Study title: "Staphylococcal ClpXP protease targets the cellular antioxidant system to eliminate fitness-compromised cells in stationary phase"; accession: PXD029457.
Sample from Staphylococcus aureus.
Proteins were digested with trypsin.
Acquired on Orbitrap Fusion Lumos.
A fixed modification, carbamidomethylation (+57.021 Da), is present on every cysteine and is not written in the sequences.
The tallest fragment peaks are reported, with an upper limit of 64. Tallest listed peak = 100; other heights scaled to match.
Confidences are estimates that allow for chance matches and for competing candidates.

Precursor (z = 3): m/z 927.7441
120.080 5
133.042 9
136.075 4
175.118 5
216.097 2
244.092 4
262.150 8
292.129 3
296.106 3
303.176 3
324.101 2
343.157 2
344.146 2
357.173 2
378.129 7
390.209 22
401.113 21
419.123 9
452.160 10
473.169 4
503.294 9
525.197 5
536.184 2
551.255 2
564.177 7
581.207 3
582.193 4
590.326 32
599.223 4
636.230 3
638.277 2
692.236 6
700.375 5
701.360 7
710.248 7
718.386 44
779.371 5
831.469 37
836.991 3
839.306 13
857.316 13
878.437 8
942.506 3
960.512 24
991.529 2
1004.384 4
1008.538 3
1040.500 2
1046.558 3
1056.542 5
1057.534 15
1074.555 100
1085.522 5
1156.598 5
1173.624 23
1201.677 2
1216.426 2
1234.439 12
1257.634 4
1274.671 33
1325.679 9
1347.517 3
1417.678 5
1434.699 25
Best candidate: EECYQFFDDLCTVNEIQSLSQR (confidence 0.99)
Modifications: only the fixed ones; Chemical formula: C118H177N31O43S2; Theoretical neutral mass: 2780.2058 Da; Mass error: +1.7 ppm; Explained intensity: 89%; Cleavages seen: 18 of 21; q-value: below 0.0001; Precursor neutral mass: 2780.210 Da
Peak annotations:
1074.555 → y9
718.386 → y6
831.469 → y7
1274.671 → y11
590.326 → y5
1434.699 → y12
960.512 → y8
1173.624 → y10
390.209 → y3
401.113 → b3-H2O
1057.534 → y9-NH3
857.316 → b6
839.306 → b6-H2O
1234.439 → b9
452.160 → int(CYQ)
419.123 → b3
133.042 → imm. C(cam)
503.294 → y4
710.248 → b5
701.360 → y6-NH3
564.177 → b4-H2O
378.129 → int(FDD)
692.236 → b5-H2O
700.375 → y6-H2O
175.118 → y1
1156.598 → y10-NH3
120.080 → imm. F
1417.678 → y12-NH3
1056.542 → y9-H2O
525.197 → int(FFDD)
244.092 → int(NE)
1004.384 → b7
136.075 → imm. Y
1257.634 → y11-NH3
582.193 → b4
296.106 → int(CY-CO)
1347.517 → b10
292.129 → int(YQ)
942.506 → y8-H2O
303.176 → y2
581.207 → int(ECYQ)
216.097 → int(QS)
324.101 → int(CY)
344.146 → int(DDL)
1216.426 → b9-H2O